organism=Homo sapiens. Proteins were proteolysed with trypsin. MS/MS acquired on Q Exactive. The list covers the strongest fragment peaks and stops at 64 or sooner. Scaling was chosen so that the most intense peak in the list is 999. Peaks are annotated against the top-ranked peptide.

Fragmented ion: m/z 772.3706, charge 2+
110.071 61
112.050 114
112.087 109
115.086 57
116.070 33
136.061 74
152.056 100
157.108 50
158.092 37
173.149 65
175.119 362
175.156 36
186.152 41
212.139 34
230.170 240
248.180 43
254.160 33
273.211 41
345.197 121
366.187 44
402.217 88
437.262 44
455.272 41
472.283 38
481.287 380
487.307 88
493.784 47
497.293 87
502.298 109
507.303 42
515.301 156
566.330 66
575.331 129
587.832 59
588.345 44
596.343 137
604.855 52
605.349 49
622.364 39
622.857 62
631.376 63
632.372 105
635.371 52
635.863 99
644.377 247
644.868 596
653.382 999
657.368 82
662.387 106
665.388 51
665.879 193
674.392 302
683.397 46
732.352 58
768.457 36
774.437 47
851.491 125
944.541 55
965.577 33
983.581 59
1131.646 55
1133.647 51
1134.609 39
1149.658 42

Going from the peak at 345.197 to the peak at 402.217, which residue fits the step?
The two peaks differ by 57.020; this matches glycine (G), residue mass 57.021.

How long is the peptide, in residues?
A total of 10 residues.

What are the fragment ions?
175.119 (y1 +R), 345.197 (b1 +(tmt)-D), 402.217 (b2 +G), 515.301 (b3 +L), 768.457 (b5 +PR), 157.108 (y1-H2O), 158.092 (y1-NH3), 497.293 (b3-H2O), 851.491 (b6-H3PO4), 487.307 (a3), 112.087 (imm R-NH3), 230.170 (whole tag)

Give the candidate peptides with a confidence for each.
(tmt)-DGLPRT(ph)PS(ph)RR
Probability correct: 0.99
Close rivals: none

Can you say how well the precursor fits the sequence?
The calculated m/z is 772.3709, so the error is -0.4 ppm.

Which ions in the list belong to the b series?
b1, b2, b3 and b5.

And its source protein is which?
Serine/arginine repetitive matrix protein 2 (SRRM2, Q9UQ35), residues 1429 to 1438.